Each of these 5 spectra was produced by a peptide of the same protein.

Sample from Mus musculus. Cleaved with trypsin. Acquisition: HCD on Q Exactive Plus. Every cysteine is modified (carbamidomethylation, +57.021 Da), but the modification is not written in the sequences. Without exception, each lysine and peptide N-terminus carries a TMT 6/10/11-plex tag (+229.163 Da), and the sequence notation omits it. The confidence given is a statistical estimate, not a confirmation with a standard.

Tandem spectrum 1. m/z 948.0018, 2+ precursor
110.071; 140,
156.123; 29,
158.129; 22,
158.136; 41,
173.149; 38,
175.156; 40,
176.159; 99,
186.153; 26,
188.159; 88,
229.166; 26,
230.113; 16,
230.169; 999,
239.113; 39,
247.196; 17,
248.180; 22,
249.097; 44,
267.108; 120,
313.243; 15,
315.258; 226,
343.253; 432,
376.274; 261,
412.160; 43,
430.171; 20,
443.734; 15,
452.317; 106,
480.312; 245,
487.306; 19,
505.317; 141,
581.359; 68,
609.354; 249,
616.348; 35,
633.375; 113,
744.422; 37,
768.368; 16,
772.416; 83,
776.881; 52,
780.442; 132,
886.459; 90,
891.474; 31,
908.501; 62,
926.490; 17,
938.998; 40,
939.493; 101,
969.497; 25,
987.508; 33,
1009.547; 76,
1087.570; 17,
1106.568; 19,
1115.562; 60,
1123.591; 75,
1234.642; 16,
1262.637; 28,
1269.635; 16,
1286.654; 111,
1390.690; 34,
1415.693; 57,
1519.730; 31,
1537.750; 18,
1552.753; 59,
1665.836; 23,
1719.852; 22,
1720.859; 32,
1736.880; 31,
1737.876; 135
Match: LHEYNTQFQEK 99%
Matched peaks:
110.071; 140 "imm(H)",
156.123; 29 "n/a",
158.129; 22 "n/a",
158.136; 41 "n/a",
173.149; 38 "n/a",
175.156; 40 "n/a",
176.159; 99 "n/a",
186.153; 26 "n/a",
188.159; 88 "n/a",
229.166; 26 "n/a",
230.113; 16 "internal TQ",
230.169; 999 "cleaved tag",
239.113; 39 "internal HE-CO",
247.196; 17 "n/a",
248.180; 22 "n/a",
249.097; 44 "internal HE-H2O",
267.108; 120 "internal HE",
313.243; 15 "n/a",
315.258; 226 "a1",
343.253; 432 "b1",
376.274; 261 "y1",
412.160; 43 "internal HEY-H2O",
430.171; 20 "internal HEY",
443.734; 15 "b5 2+",
452.317; 106 "a2",
480.312; 245 "b2",
487.306; 19 "y2-H2O",
505.317; 141 "y2",
581.359; 68 "a3",
609.354; 249 "b3",
616.348; 35 "y3-NH3",
633.375; 113 "y3",
744.422; 37 "a4",
768.368; 16 "y10-NH3 2+",
772.416; 83 "b4",
776.881; 52 "y10 2+",
780.442; 132 "y4",
886.459; 90 "b5",
891.474; 31 "y5-NH3",
908.501; 62 "y5",
926.490; 17 "n/a",
938.998; 40 "prec-H2O 2+",
939.493; 101 "prec-NH3 2+",
969.497; 25 "b6-H2O",
987.508; 33 "b6",
1009.547; 76 "y6",
1087.570; 17 "a7",
1106.568; 19 "y7-NH3",
1115.562; 60 "b7",
1123.591; 75 "y7",
1234.642; 16 "a8",
1262.637; 28 "b8",
1269.635; 16 "y8-NH3",
1286.654; 111 "y8",
1390.690; 34 "b9",
1415.693; 57 "y9",
1519.730; 31 "b10",
1537.750; 18 "n/a",
1552.753; 59 "y10",
1665.836; 23 "n/a",
1719.852; 22 "n/a",
1720.859; 32 "n/a",
1736.880; 31 "n/a",
1737.876; 135 "n/a"

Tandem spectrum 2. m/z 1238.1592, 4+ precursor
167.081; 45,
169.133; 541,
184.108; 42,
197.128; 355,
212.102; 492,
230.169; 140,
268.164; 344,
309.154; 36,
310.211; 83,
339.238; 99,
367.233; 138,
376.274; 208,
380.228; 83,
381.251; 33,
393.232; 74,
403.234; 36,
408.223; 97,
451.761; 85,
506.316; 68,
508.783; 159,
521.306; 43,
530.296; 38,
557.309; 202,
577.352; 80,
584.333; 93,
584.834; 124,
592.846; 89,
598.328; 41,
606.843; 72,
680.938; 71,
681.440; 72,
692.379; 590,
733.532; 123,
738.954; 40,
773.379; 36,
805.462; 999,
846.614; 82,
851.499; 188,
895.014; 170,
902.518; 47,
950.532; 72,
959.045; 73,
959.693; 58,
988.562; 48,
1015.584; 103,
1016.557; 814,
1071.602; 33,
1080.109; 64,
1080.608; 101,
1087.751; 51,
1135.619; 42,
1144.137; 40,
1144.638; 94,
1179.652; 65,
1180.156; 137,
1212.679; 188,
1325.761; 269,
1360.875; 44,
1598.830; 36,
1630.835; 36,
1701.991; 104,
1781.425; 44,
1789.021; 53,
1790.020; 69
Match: YLADLPNPVIPVAVYNEM[Oxidation]M[Oxidation]SLAQELQSPEDCIQLLKK 99%
Matched peaks:
167.081; 45 "n/a",
169.133; 541 "internal PV-CO",
184.108; 42 "internal PN-CO",
197.128; 355 "internal PV",
212.102; 492 "internal PN",
230.169; 140 "cleaved tag",
268.164; 344 "internal PVA",
309.154; 36 "internal PNP",
310.211; 83 "internal PVI",
339.238; 99 "n/a",
367.233; 138 "internal PVAV",
376.274; 208 "y1",
380.228; 83 "n/a",
381.251; 33 "n/a",
393.232; 74 "b1",
403.234; 36 "n/a",
408.223; 97 "internal PNPV",
451.761; 85 "n/a",
506.316; 68 "b2",
508.783; 159 "n/a",
521.306; 43 "internal PNPVI",
530.296; 38 "internal PVAVY",
557.309; 202 "n/a",
577.352; 80 "b3",
584.333; 93 "n/a",
584.834; 124 "n/a",
592.846; 89 "n/a",
598.328; 41 "n/a",
606.843; 72 "n/a",
680.938; 71 "y7 2+",
681.440; 72 "y7 2+ isotope",
692.379; 590 "b4",
733.532; 123 "y2",
738.954; 40 "n/a",
773.379; 36 "n/a",
805.462; 999 "b5",
846.614; 82 "y3",
851.499; 188 "y10 2+",
895.014; 170 "y11 2+",
902.518; 47 "b6",
950.532; 72 "y12-NH3 2+",
959.045; 73 "y12 2+",
959.693; 58 "y4",
988.562; 48 "a7",
1015.584; 103 "y13 2+",
1016.557; 814 "b7",
1071.602; 33 "y14-NH3 2+",
1080.109; 64 "y14 2+",
1080.608; 101 "y14 2+ isotope",
1087.751; 51 "y5",
1135.619; 42 "y15-NH3 2+",
1144.137; 40 "y15 2+",
1144.638; 94 "y15 2+ isotope",
1179.652; 65 "y16 2+",
1180.156; 137 "y16 2+ isotope",
1212.679; 188 "b9",
1325.761; 269 "b10",
1360.875; 44 "y7",
1598.830; 36 "n/a",
1630.835; 36 "n/a",
1701.991; 104 "y10",
1781.425; 44 "n/a",
1789.021; 53 "y11",
1790.020; 69 "y11 isotope"

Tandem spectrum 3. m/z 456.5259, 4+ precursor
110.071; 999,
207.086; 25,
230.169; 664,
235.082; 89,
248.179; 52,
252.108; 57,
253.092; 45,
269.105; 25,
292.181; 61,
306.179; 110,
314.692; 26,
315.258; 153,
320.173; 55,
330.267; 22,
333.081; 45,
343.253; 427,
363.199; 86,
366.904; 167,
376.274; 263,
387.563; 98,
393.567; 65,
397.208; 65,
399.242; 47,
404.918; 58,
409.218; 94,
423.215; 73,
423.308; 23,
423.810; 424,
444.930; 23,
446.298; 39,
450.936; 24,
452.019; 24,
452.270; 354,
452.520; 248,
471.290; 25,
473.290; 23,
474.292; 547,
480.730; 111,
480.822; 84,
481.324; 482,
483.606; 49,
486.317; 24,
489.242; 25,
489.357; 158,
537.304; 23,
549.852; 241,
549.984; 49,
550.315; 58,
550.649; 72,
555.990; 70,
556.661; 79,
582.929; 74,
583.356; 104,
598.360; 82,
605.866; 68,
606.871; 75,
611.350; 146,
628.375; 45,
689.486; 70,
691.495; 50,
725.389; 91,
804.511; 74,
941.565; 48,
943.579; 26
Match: IMHNHDKLK 99%
Matched peaks:
110.071; 999 "imm(H)",
207.086; 25 "n/a",
230.169; 664 "cleaved tag",
235.082; 89 "n/a",
248.179; 52 "n/a",
252.108; 57 "internal HN",
253.092; 45 "internal HD",
269.105; 25 "internal MH",
292.181; 61 "n/a",
306.179; 110 "b3 2+",
314.692; 26 "n/a",
315.258; 153 "a1",
320.173; 55 "n/a",
330.267; 22 "n/a",
333.081; 45 "n/a",
343.253; 427 "b1",
363.199; 86 "b4 2+",
366.904; 167 "y5 3+",
376.274; 263 "y1",
387.563; 98 "n/a",
393.567; 65 "n/a",
397.208; 65 "n/a",
399.242; 47 "n/a",
404.918; 58 "y6 3+",
409.218; 94 "n/a",
423.215; 73 "b5-NH3 2+",
423.308; 23 "n/a",
423.810; 424 "y3 2+",
444.930; 23 "n/a",
446.298; 39 "a2",
450.936; 24 "n/a",
452.019; 24 "prec-H2O 4+",
452.270; 354 "prec-NH3 4+",
452.520; 248 "prec-NH3 4+ isotope",
471.290; 25 "n/a",
473.290; 23 "internal DK",
474.292; 547 "b2",
480.730; 111 "b6-NH3 2+",
480.822; 84 "n/a",
481.324; 482 "y4 2+",
483.606; 49 "n/a",
486.317; 24 "n/a",
489.242; 25 "b6 2+",
489.357; 158 "y2",
537.304; 23 "n/a",
549.852; 241 "y5 2+",
549.984; 49 "n/a",
550.315; 58 "n/a",
550.649; 72 "n/a",
555.990; 70 "n/a",
556.661; 79 "n/a",
582.929; 74 "n/a",
583.356; 104 "a3",
598.360; 82 "y6-NH3 2+",
605.866; 68 "n/a",
606.871; 75 "y6 2+",
611.350; 146 "b3",
628.375; 45 "n/a",
689.486; 70 "n/a",
691.495; 50 "n/a",
725.389; 91 "b4",
804.511; 74 "n/a",
941.565; 48 "n/a",
943.579; 26 "n/a"

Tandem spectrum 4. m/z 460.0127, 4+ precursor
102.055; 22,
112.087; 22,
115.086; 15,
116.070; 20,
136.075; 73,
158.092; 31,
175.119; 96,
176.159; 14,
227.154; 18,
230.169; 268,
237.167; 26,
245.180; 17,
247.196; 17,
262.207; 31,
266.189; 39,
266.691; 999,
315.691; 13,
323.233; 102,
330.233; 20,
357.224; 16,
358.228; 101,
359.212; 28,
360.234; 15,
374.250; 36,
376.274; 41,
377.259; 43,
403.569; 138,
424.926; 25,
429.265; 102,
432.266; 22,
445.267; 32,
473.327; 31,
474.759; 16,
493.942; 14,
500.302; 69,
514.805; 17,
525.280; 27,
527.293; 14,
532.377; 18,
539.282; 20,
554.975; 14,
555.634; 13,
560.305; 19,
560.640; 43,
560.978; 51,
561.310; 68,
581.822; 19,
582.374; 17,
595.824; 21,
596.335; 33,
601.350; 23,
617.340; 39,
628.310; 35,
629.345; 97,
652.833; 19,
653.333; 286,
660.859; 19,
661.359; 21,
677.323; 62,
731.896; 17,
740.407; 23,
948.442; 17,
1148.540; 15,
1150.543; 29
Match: QAAEYREIDKR 99%
Matched peaks:
102.055; 22 "imm(E)",
112.087; 22 "imm(R-NH3)",
115.086; 15 "n/a",
116.070; 20 "n/a",
136.075; 73 "imm(Y)",
158.092; 31 "y1-NH3",
175.119; 96 "y1",
176.159; 14 "n/a",
227.154; 18 "n/a",
230.169; 268 "cleaved tag",
237.167; 26 "n/a",
245.180; 17 "n/a",
247.196; 17 "n/a",
262.207; 31 "n/a",
266.189; 39 "n/a",
266.691; 999 "y2 2+",
315.691; 13 "y3-NH3 2+",
323.233; 102 "n/a",
330.233; 20 "a1",
357.224; 16 "n/a",
358.228; 101 "b1",
359.212; 28 "n/a",
360.234; 15 "n/a",
374.250; 36 "n/a",
376.274; 41 "n/a",
377.259; 43 "n/a",
403.569; 138 "y7 3+",
424.926; 25 "n/a",
429.265; 102 "b2",
432.266; 22 "n/a",
445.267; 32 "y5 2+",
473.327; 31 "n/a",
474.759; 16 "b6 2+",
493.942; 14 "y10 3+",
500.302; 69 "b3",
514.805; 17 "y6-NH3 2+",
525.280; 27 "n/a",
527.293; 14 "n/a",
532.377; 18 "y2",
539.282; 20 "b7 2+",
554.975; 14 "b10 3+",
555.634; 13 "n/a",
560.305; 19 "n/a",
560.640; 43 "n/a",
560.978; 51 "n/a",
561.310; 68 "n/a",
581.822; 19 "n/a",
582.374; 17 "n/a",
595.824; 21 "b8 2+",
596.335; 33 "y7-NH3 2+",
601.350; 23 "a4",
617.340; 39 "n/a",
628.310; 35 "n/a",
629.345; 97 "b4",
652.833; 19 "n/a",
653.333; 286 "b9 2+",
660.859; 19 "y8-NH3 2+",
661.359; 21 "y8-NH3 2+ isotope",
677.323; 62 "n/a",
731.896; 17 "y10-NH3 2+",
740.407; 23 "y10 2+",
948.442; 17 "n/a",
1148.540; 15 "n/a",
1150.543; 29 "n/a"

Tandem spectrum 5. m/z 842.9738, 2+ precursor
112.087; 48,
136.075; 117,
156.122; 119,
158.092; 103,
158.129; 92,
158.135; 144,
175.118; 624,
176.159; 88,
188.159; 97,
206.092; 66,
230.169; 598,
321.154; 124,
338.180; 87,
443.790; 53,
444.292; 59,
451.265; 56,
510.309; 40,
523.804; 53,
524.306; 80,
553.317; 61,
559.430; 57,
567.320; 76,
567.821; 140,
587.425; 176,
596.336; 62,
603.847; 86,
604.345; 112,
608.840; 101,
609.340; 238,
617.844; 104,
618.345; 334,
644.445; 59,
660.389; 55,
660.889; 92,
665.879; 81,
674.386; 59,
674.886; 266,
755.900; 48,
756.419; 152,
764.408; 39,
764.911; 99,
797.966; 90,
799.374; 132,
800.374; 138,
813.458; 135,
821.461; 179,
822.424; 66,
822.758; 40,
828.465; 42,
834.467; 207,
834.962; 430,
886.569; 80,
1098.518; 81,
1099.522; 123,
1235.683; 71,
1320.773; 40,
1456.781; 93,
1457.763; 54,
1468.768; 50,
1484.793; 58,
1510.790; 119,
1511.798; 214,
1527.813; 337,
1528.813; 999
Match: KGLECSTLYR 99%
Matched peaks:
112.087; 48 "imm(R-NH3)",
136.075; 117 "imm(Y)",
156.122; 119 "n/a",
158.092; 103 "y1-NH3",
158.129; 92 "n/a",
158.135; 144 "n/a",
175.118; 624 "y1",
176.159; 88 "n/a",
188.159; 97 "n/a",
206.092; 66 "n/a",
230.169; 598 "cleaved tag",
321.154; 124 "y2-NH3",
338.180; 87 "y2",
443.790; 53 "n/a",
444.292; 59 "n/a",
451.265; 56 "y3",
510.309; 40 "n/a",
523.804; 53 "b5 2+",
524.306; 80 "n/a",
553.317; 61 "n/a",
559.430; 57 "a1",
567.320; 76 "b6 2+",
567.821; 140 "n/a",
587.425; 176 "b1",
596.336; 62 "n/a",
603.847; 86 "n/a",
604.345; 112 "n/a",
608.840; 101 "b7-H2O 2+",
609.340; 238 "n/a",
617.844; 104 "b7 2+",
618.345; 334 "n/a",
644.445; 59 "b2",
660.389; 55 "n/a",
660.889; 92 "n/a",
665.879; 81 "n/a",
674.386; 59 "b8 2+",
674.886; 266 "n/a",
755.900; 48 "n/a",
756.419; 152 "n/a",
764.408; 39 "n/a",
764.911; 99 "n/a",
797.966; 90 "n/a",
799.374; 132 "y6",
800.374; 138 "n/a",
813.458; 135 "n/a",
821.461; 179 "n/a",
822.424; 66 "n/a",
822.758; 40 "n/a",
828.465; 42 "n/a",
834.467; 207 "n/a",
834.962; 430 "n/a",
886.569; 80 "b4",
1098.518; 81 "y9",
1099.522; 123 "n/a",
1235.683; 71 "n/a",
1320.773; 40 "n/a",
1456.781; 93 "n/a",
1457.763; 54 "n/a",
1468.768; 50 "n/a",
1484.793; 58 "n/a",
1510.790; 119 "n/a",
1511.798; 214 "n/a",
1527.813; 337 "n/a",
1528.813; 999 "n/a"

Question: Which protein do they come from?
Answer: Phosphatidylinositol 3-kinase regulatory subunit alpha (Pik3r1, P26450).

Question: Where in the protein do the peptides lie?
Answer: KGLECSTLYR (142-151), YLADLPNPVIPVAVYNEMMSLAQELQSPEDCIQLLKK (189-225), LHEYNTQFQEK (449-459), IMHNHDKLK (524-532), QAAEYREIDKR (552-562).

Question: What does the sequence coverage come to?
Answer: 11% (78 of 724 residues).